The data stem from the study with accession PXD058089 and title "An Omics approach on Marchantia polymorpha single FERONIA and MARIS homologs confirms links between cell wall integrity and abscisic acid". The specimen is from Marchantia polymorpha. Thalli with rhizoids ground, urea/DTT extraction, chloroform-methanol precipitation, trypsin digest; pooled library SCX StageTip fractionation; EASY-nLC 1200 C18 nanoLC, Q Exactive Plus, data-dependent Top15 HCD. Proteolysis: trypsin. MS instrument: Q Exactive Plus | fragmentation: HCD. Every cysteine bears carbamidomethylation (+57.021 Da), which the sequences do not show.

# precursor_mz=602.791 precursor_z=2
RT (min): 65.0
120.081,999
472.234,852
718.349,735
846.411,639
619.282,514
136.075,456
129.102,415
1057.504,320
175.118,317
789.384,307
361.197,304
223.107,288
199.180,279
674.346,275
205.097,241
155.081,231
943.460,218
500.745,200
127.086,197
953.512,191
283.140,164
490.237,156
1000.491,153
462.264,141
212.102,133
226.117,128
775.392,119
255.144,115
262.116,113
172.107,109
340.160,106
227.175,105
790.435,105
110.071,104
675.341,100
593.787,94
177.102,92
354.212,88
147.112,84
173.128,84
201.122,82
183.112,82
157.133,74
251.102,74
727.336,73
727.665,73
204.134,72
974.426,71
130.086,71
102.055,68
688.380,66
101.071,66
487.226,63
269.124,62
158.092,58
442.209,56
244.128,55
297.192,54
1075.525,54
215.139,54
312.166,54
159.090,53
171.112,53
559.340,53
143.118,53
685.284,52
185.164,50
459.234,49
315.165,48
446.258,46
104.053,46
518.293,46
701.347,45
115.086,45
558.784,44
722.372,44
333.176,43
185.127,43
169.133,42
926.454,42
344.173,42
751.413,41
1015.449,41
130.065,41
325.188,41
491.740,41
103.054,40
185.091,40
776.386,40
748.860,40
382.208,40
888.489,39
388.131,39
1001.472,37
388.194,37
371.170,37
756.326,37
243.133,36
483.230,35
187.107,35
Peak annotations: 120.08 immonium F, 472.23 y8^2, 718.35 y5, 846.41 y7, 619.28 y4, 1057.50 y10, 175.12 y1, 789.38 y6, 361.20 y2, 205.10 b2, 155.08 int GP, 943.46 y8, 500.75 y9^2, 127.09 int GP-28, 283.14 int GPGA, 490.24 y3, 1000.49 y9, 212.10 int GGP, 226.12 int PGA, 262.12 b3, 593.79 parent-18^2, 177.10 a2, 102.06 immonium E, 487.23 b6, 269.12 int GGPG, 158.09 y1-17, 159.09 immonium W, 171.11 int AV, 143.12 int AV-28, 459.23 a6, 344.17 y2-17, 325.19 int PGAV, 491.74 y9-18^2
Call: FGGPGAVEEWR (confidence 99%)
Chemical formula: C55H77N15O16; Cleavages seen: 10 of 10; Protein: Amine oxidase domain-containing protein (AXG93_4201s1120, A0A176WD60); Stretches of unproven order: none